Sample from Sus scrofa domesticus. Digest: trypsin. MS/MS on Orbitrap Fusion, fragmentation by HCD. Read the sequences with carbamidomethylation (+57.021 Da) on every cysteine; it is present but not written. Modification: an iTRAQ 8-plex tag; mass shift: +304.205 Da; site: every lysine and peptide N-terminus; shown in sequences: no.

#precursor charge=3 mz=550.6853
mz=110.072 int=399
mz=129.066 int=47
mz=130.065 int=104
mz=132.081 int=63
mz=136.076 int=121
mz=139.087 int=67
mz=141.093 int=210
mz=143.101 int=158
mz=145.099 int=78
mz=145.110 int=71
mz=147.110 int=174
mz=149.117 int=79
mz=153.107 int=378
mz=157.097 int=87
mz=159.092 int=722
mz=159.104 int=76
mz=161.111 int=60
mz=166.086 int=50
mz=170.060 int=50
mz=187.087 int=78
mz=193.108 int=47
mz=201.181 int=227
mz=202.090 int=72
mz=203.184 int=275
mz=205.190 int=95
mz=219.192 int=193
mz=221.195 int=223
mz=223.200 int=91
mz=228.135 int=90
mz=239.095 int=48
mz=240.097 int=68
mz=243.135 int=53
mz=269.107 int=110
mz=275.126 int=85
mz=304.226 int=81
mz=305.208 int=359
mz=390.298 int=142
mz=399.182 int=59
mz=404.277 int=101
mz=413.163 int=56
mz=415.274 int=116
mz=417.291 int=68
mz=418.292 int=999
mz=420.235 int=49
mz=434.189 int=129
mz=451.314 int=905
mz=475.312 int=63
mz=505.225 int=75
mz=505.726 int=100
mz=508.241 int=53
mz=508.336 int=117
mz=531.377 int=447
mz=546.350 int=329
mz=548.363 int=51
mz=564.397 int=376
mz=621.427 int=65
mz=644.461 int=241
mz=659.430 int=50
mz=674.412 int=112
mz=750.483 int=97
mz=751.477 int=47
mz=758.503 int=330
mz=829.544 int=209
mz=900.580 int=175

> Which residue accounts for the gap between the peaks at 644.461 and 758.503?
Observed difference: 114.042. Matching residue: asparagine (N). Residue mass: 114.043.

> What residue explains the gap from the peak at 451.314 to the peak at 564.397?
For a gap of 113.083, the match is leucine or isoleucine (L/I), with residue mass 113.084.

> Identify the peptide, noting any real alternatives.
1) ILLNAAWLK (confident, 99%)

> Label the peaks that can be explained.
451.314,y1
564.397,y2
750.483,y3
418.292,b1
531.377,b2
644.461,b3
758.503,b4
829.544,b5
900.580,b6
390.298,a1
159.092,W immonium

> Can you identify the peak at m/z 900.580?
That peak, m/z 900.580, is b6: the first 6 residues (ILLNAA), charge 1+.